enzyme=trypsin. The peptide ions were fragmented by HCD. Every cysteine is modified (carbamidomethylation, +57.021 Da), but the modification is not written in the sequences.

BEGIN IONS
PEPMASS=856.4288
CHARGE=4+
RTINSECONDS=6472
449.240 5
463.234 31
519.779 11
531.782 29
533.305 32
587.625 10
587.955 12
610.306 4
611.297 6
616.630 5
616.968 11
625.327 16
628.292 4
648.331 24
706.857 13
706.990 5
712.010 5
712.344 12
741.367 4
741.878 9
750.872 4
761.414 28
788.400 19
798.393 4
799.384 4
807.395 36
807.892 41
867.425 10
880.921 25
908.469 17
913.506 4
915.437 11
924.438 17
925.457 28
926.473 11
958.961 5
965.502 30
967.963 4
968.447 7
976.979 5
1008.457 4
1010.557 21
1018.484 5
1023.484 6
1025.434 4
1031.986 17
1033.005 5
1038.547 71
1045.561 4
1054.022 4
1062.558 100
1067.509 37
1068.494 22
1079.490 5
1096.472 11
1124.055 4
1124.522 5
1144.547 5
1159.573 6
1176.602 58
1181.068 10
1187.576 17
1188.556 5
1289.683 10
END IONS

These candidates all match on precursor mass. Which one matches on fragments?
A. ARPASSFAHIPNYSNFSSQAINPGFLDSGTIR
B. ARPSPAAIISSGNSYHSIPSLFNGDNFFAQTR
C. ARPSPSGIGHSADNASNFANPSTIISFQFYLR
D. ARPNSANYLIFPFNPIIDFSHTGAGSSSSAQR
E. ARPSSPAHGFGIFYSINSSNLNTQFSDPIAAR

ARPASSFAHIPNYSNFSSQAINPGFLDSGTIR (A). The matched b and y ions number 28 for A, 1 for B, 3 for C, 2 for D and 4 for E.

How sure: 99%
Explained peaks: {"533.31": "y5", "648.33": "y6", "761.41": "y7", "908.47": "y8", "965.50": "y9", "1062.56": "y10", "531.78": "y10(2+)", "1176.60": "y11", "1289.68": "y12", "1144.55": "y21(2+)", "788.40": "b8", "925.46": "b9", "463.23": "b9(2+)", "1038.55": "b10", "519.78": "b10(2+)", "625.33": "b12(2+)", "706.86": "b13(2+)", "807.40": "b15(2+)", "880.92": "b16(2+)", "587.63": "b16(3+)", "924.44": "b17(2+)", "616.63": "b17(3+)", "967.96": "b18(2+)", "1031.99": "b19(2+)", "1067.51": "b20(2+)", "712.01": "b20(3+)", "1124.06": "b21(2+)", "1181.07": "b22(2+)", "1159.57": "y11-NH3", "741.37": "b14-H2O(2+)", "798.39": "b15-H2O(2+)", "915.44": "b17-H2O(2+)", "958.96": "b18-H2O(2+)", "1023.48": "b19-NH3(2+)", "1010.56": "a10", "587.96": "b16(3+) iso1", "616.97": "b17(3+) iso1", "712.34": "b20(3+) iso1", "807.89": "b15(2+) iso1"}